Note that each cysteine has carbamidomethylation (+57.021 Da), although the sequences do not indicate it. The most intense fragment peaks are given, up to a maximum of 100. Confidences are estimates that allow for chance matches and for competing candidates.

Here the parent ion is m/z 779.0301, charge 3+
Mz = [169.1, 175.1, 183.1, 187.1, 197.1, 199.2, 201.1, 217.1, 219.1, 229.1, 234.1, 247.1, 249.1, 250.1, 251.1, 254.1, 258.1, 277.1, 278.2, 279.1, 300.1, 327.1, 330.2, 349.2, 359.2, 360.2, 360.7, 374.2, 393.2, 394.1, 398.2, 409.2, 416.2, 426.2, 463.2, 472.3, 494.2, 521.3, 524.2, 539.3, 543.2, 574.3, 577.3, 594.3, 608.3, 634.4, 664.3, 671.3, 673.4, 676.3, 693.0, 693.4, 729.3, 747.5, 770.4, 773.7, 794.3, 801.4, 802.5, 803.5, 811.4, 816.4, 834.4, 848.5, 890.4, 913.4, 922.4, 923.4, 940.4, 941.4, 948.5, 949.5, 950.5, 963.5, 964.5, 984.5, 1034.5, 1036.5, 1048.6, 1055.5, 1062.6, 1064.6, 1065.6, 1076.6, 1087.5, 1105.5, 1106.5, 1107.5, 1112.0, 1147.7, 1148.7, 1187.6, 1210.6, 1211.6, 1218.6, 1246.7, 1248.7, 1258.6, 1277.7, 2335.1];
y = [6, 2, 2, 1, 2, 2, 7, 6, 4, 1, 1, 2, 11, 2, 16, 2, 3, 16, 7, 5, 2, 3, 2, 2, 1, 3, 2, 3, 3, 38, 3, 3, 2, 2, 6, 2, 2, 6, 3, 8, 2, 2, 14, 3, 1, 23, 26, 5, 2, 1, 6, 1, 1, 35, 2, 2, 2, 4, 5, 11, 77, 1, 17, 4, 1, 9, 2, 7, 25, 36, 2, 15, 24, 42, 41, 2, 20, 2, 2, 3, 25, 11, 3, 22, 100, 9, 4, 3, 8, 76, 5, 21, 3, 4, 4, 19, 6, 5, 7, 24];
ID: MSYGNKIMDFTPPTLQDYIT, 0.45
Labelled peaks:
201.1 → b2-H2O
219.1 → b2
277.1 → b5 2+
463.2 → b8 2+
594.3 → b10 2+
664.3 → b6-NH3
794.3 → b7
913.4 → b16 2+
940.4 → y16-NH3 2+ or y16-H2O 2+
950.5 → y8
1187.6 → b10
1277.7 → y11-H2O

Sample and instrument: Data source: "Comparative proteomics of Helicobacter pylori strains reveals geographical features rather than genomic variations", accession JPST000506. Conditions of this sample: organism: Helicobacter pylori. The digestion used trypsin. Low-resolution MS/MS; allow 0.5 m/z on fragment masses.